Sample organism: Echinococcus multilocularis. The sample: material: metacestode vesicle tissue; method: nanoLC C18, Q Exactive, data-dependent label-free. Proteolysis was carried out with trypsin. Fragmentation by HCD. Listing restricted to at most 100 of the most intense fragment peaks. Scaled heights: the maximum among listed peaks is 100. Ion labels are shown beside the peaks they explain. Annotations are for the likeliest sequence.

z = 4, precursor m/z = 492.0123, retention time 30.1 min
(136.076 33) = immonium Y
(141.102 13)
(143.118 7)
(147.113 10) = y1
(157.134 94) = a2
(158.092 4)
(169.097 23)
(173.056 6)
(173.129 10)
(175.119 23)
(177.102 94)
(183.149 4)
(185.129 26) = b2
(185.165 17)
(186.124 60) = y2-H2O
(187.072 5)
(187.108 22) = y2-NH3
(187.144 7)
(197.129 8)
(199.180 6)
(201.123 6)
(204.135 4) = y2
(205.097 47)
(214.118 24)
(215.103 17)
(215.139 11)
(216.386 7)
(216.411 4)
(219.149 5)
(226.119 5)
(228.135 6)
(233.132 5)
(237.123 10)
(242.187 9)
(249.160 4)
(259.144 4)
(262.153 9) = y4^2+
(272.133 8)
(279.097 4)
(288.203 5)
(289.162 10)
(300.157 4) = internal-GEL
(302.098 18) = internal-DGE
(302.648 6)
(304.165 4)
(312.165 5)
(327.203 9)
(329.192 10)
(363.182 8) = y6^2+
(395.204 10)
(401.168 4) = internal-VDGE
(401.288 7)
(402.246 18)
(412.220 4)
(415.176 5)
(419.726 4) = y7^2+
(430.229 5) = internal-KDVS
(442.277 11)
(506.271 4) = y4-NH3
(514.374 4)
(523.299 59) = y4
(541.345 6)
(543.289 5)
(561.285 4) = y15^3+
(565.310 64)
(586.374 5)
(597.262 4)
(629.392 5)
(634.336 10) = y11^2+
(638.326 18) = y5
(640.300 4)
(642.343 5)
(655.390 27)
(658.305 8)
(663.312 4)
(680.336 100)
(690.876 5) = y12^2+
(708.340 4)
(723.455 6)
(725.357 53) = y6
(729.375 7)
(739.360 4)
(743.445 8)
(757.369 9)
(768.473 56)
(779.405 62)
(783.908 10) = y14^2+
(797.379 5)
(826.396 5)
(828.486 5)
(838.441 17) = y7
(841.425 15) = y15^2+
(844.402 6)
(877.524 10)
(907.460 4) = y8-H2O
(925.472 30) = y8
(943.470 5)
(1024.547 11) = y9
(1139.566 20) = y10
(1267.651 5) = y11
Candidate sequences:
* ALVDGELKDVSLSDYRGK | 99%
Calculated mass: 1964.0215 Da | Precursor mass error: -0.7 ppm | Backbone bonds with an ion: 14 of 17